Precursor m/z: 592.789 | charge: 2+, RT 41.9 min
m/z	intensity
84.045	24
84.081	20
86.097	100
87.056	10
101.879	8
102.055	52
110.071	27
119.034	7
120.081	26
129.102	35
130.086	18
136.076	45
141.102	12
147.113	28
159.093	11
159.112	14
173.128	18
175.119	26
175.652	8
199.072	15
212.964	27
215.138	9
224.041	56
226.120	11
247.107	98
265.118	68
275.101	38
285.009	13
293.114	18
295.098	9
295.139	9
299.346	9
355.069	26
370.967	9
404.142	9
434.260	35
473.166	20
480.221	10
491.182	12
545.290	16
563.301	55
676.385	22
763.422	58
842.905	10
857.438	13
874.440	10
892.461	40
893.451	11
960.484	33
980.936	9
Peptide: EYESLESSLK (99%)
Elemental formula: C51H81N11O21; Share of listed intensity explained: 56%; Bond coverage: 6 of 9; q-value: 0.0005; Order taken from the database: E1-Y2, S7-L9
Assignments:
84.045	24	imm(E-H2O)
84.081	20	imm(K-NH3)
86.097	100	imm(L/I)
87.056	10	unassigned
101.879	8	unassigned
102.055	52	a1
110.071	27	unassigned
119.034	7	unassigned
120.081	26	unassigned
129.102	35	y1-H2O
130.086	18	y1-NH3
136.076	45	imm(Y)
141.102	12	unassigned
147.113	28	y1
159.093	11	unassigned
159.112	14	unassigned
173.128	18	unassigned
175.119	26	unassigned
175.652	8	unassigned
199.072	15	unassigned
212.964	27	unassigned
215.138	9	unassigned
224.041	56	unassigned
226.120	11	unassigned
247.107	98	unassigned
265.118	68	a2
275.101	38	b2-H2O
285.009	13	unassigned
293.114	18	b2
295.098	9	unassigned
295.139	9	unassigned
299.346	9	unassigned
355.069	26	unassigned
370.967	9	unassigned
404.142	9	b3-H2O
434.260	35	y4
473.166	20	unassigned
480.221	10	unassigned
491.182	12	b4-H2O
545.290	16	y5-H2O
563.301	55	y5
676.385	22	y6
763.422	58	y7
842.905	10	unassigned
857.438	13	unassigned
874.440	10	y8-H2O
892.461	40	y8
893.451	11	unassigned
960.484	33	unassigned
980.936	9	unassigned

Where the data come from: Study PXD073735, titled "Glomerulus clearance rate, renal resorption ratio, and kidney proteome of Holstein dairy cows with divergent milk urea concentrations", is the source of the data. Species: Bos taurus. Sample conditions: strain: German Holstein; material: kidney cortex and medulla; medium: total mixed ration, 15% crude protein. The proteins were cleaved with trypsin. The spectra were recorded on Q Exactive HF.